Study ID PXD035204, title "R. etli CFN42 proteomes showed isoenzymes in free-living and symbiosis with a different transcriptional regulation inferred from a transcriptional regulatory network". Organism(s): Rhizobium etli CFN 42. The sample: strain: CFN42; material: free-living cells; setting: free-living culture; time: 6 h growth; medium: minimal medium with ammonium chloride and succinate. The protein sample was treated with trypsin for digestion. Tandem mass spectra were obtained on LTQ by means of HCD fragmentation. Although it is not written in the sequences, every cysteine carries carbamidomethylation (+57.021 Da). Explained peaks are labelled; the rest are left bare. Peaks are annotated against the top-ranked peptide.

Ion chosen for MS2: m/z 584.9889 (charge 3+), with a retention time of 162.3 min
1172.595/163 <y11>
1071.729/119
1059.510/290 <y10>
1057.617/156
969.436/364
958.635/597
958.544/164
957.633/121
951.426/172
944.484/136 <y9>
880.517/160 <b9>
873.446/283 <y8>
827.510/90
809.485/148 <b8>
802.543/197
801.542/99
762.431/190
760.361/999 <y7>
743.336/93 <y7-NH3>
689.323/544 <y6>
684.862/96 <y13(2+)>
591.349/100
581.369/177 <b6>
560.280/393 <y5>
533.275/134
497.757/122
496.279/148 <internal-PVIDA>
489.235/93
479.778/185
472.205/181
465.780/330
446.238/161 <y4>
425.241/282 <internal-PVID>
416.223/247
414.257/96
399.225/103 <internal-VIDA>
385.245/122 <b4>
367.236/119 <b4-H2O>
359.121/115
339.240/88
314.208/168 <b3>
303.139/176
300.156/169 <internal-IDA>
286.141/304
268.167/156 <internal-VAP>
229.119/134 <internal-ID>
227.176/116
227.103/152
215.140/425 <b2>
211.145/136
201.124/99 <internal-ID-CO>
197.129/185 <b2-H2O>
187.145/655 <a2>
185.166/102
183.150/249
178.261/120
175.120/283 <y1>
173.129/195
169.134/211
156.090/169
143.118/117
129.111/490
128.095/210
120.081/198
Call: TLVAPVIDALAENGVDR (almost certain, 99%)
Modifications: none | Theoretical neutral mass: 1751.9418 Da | Precursor mass error: +1.8 ppm